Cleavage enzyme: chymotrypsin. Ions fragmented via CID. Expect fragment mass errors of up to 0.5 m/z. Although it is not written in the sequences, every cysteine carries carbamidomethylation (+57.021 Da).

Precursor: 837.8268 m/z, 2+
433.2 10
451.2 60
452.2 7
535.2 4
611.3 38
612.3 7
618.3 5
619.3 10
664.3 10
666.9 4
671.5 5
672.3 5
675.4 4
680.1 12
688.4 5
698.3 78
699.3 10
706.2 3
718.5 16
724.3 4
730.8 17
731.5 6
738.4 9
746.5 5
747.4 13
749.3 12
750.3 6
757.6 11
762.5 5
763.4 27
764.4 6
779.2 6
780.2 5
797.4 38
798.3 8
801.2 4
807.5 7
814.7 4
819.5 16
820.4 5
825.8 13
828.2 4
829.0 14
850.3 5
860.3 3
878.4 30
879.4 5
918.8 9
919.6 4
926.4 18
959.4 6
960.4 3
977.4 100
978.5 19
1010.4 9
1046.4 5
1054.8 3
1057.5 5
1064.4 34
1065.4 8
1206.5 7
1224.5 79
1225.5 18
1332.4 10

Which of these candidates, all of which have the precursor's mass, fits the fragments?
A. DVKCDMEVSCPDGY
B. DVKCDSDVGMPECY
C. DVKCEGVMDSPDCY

A - DVKCDMEVSCPDGY. b and y ions that find a matching peak: 17 for A, 10 for B and 6 for C.

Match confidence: near certain, 99%
Interpreted peaks: y4-H2O (433.2); y4 (451.2); y4 isotope (452.2); y5 (611.3); y5 isotope (612.3); b5 (618.3); y6 (698.3); y6 isotope (699.3); y12 2+ (730.8); b13 2+ (747.4); b6 (749.3); b6 isotope (750.3); y7-H2O (779.2); y7 (797.4); y7 isotope (798.3); parent-H2O 2+ (829.0); a7 (850.3); b7-H2O (860.3); b7 (878.4); b7 isotope (879.4); y8 (926.4); b8-H2O (959.4); b8 (977.4); b8 isotope (978.5); b9-H2O (1046.4); y9 (1057.5); b9 (1064.4); b9 isotope (1065.4); b10-H2O (1206.5); b10 (1224.5); b10 isotope (1225.5); y11 (1332.4)